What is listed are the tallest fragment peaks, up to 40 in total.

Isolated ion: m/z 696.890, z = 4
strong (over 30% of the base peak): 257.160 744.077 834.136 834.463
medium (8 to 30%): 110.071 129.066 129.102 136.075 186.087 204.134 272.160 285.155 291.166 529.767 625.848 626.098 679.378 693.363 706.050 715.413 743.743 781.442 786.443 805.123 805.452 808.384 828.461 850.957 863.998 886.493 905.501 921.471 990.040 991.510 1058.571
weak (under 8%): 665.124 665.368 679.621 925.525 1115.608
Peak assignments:
204.13 → y2 +GK
291.17 → y3 +S
693.36 → y7
808.38 → y8 +D
921.47 → y9 +L
529.77 → y10²⁺ +H
925.53 → y18²⁺
990.04 → y19²⁺ +E
1058.57 → y20²⁺ +H
706.05 → y20³⁺
743.74 → y21³⁺ +I
781.44 → y22³⁺ +I
805.12 → y23³⁺ +A
834.14 → y24³⁺ +S
129.07 → b2 +AG
186.09 → b3 +G
285.16 → b4 +V
864.00 → b18²⁺
129.10 → y1-H2O
257.16 → a4
272.16 → internal SAI
110.07 → immonium H
744.08 → y21³⁺ isotope
805.45 → y23³⁺ isotope
Possible peptides:
- AGGVSAIIHEIARIPGALHLDAMTVSGK (90%)
PTMs: none; Elemental formula: C122H206N36O36S; Bond coverage: 15 of 27; Protein match: Dihydroxy-acid dehydratase (ilvD, B2UR52); Protein positions: 319-346; Organism: Akkermansia muciniphila

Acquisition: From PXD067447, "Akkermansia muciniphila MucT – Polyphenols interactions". Taxon: Akkermansia muciniphila ATCC BAA-835. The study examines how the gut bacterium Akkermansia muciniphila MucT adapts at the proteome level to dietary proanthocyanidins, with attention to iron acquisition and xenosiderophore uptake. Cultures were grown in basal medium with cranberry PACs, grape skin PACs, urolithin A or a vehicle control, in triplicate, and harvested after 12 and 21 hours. Conditions of this sample: strain: MucT (ATCC BAA-835); material: cells; medium: basal medium; treatment: vehicle control; time: 12 h. The protease here was trypsin. Data were collected with HCD fragmentation on Orbitrap Exploris 480.